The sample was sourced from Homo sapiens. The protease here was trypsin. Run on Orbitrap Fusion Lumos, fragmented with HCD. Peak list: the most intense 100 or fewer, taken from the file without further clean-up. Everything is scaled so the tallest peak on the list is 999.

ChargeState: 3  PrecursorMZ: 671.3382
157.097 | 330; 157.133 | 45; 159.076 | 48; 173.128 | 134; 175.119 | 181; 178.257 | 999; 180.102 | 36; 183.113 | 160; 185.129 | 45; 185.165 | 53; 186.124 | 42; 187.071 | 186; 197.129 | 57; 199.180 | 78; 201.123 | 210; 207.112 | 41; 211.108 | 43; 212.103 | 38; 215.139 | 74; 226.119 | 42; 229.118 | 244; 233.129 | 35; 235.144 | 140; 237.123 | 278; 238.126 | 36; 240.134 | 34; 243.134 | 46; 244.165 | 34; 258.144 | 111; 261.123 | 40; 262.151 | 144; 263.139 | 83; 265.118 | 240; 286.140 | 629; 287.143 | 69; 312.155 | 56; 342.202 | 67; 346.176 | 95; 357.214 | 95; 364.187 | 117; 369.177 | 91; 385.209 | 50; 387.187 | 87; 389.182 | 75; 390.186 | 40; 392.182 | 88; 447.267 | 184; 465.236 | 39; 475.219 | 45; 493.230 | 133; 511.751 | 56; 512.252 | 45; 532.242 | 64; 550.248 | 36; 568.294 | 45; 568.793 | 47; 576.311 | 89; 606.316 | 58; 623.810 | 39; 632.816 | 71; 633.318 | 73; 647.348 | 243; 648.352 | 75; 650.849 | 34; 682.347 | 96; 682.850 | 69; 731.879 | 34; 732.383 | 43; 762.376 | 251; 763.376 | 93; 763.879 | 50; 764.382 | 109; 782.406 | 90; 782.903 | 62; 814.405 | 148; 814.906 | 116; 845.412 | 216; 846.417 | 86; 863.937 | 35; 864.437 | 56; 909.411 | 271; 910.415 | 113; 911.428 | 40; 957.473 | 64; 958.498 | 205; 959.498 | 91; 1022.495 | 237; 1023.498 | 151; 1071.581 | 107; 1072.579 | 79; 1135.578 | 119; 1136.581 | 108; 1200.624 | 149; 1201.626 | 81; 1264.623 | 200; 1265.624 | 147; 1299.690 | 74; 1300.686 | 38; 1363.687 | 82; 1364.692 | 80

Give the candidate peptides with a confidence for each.
VGEVTYVELLM[Oxidation]DAEGKSR
How sure: 99%
Could also be: none

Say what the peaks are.
mz,ion
157.097,b(2)
175.119,y(1)
258.144,a(3)
262.151,y(2)
286.140,b(3)
287.143,b(3) 13C
342.202,int VEL
346.176,int VTY-H2O
357.214,a(4)
364.187,int VTY
385.209,b(4)
387.187,int GEVT
392.182,int YVE
447.267,y(4)
493.230,int EVTY
511.751,y(9)²⁺
512.252,y(9)²⁺ 13C
568.294,y(10)²⁺
568.793,y(10)²⁺ 13C
576.311,y(5)
623.810,y(11)-H2O²⁺
632.816,y(11)²⁺
633.318,y(11)²⁺ 13C
647.348,y(6)
648.352,y(6) 13C
682.347,y(12)²⁺
682.850,y(12)²⁺ 13C
762.376,y(7)
763.376,y(7) 13C
782.406,y(14)-CH4SO²⁺
782.903,y(14)-CH4SO²⁺ 13C
814.405,y(14)²⁺
814.906,y(14)²⁺ 13C
845.412,y(8)-CH4SO
846.417,y(8)-CH4SO 13C
863.937,y(15)²⁺
864.437,y(15)²⁺ 13C
909.411,y(8)
910.415,y(8) 13C
958.498,y(9)-CH4SO
959.498,y(9)-CH4SO 13C
1022.495,y(9)
1023.498,y(9) 13C
1071.581,y(10)-CH4SO
1072.579,y(10)-CH4SO 13C
1135.578,y(10)
1136.581,y(10) 13C
1200.624,y(11)-CH4SO
1201.626,y(11)-CH4SO 13C
1264.623,y(11)
1265.624,y(11) 13C
1299.690,y(12)-CH4SO
1300.686,y(12)-CH4SO 13C
1363.687,y(12)
1364.692,y(12) 13C

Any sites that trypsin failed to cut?
1, namely after K16.